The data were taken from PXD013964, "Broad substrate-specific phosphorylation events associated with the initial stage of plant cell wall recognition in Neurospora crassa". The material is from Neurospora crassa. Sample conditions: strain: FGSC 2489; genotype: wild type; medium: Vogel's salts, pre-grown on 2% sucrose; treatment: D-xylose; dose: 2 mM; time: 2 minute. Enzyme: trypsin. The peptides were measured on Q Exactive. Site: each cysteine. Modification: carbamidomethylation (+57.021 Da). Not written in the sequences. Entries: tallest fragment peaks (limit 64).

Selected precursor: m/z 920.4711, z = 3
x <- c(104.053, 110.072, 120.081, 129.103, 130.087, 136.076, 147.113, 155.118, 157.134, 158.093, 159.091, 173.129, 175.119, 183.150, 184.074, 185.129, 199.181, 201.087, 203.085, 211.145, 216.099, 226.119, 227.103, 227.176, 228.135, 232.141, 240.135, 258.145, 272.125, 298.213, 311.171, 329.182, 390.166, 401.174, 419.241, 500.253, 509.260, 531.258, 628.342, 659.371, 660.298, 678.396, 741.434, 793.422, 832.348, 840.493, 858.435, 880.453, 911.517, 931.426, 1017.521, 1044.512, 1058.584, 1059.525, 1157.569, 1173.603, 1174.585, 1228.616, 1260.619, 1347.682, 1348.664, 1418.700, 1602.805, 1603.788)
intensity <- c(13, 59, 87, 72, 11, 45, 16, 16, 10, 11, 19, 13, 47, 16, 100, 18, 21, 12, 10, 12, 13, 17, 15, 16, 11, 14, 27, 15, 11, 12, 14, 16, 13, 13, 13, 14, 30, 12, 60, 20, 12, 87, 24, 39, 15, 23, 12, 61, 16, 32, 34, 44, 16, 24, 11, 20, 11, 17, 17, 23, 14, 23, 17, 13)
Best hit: KEAMAEGDVLIALASSGVHSN[Deamidated]GFSLVR
Assignment confidence: confident
Modifications: deamidation on N21 | Elemental formula: C119H195N33O40S | Precursor mass error: -1.6 ppm | Bonds covered: 18 of 26 | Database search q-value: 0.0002 | Taxon: Neurospora crassa | Observed mass: 2758.391 Da | Order not shown by the fragments: K1-E2, M4-A5, G7-D8, G17-V18, G22-V26
Identified fragments:
* 104.05 = M immonium
* 110.07 = H immonium
* 120.08 = F immonium
* 157.13 = internal IA-CO
* 158.09 = y1-NH3
* 175.12 = y1
* 185.13 = internal IA
* 199.18 = internal LI-CO
* 201.09 = internal EA
* 203.09 = internal AM
* 227.18 = internal LI
* 240.14 = b2-H2O
* 258.15 = b2
* 272.13 = internal GDV
* 298.21 = internal LIA
* 311.17 = b3-H2O
* 329.18 = b3
* 500.25 = y9-H2O++
* 509.26 = y9++
* 531.26 = b5
* 660.30 = b6
* 678.40 = y6
* 793.42 = y7
* 832.35 = b8
* 880.45 = y8
* 931.43 = b9
* 1017.52 = y9
* 1044.51 = b10
* 1157.57 = b11
* 1173.60 = y11
* 1228.62 = b12
* 1260.62 = y12
* 1347.68 = y13
* 1418.70 = y14
* 1602.81 = y16